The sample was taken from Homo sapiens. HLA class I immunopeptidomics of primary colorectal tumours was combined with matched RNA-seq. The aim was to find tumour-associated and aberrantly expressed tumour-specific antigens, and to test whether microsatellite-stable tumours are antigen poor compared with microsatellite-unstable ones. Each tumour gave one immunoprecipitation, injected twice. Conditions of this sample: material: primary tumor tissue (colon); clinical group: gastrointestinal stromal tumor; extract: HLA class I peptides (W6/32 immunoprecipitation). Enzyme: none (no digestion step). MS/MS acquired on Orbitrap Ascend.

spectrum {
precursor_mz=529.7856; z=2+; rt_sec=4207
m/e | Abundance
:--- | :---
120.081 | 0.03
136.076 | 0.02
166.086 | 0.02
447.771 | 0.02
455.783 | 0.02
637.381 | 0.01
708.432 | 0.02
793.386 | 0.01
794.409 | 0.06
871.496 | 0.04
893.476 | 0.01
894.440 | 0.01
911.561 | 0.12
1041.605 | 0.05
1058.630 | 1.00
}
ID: RQIPSPDVF
Match probability: 0.90
Molecular formula: C48H75N13O14; Precursor mass error: +0.9 ppm; Bonds covered: 2 of 8; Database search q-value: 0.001; From protein: Plasma membrane calcium-transporting ATPase 4 (ATP2B4, P23634); Taxon: Homo sapiens
Peak annotations:
  166.086 y1
  794.409 b7
  893.476 b8
  120.081 imm F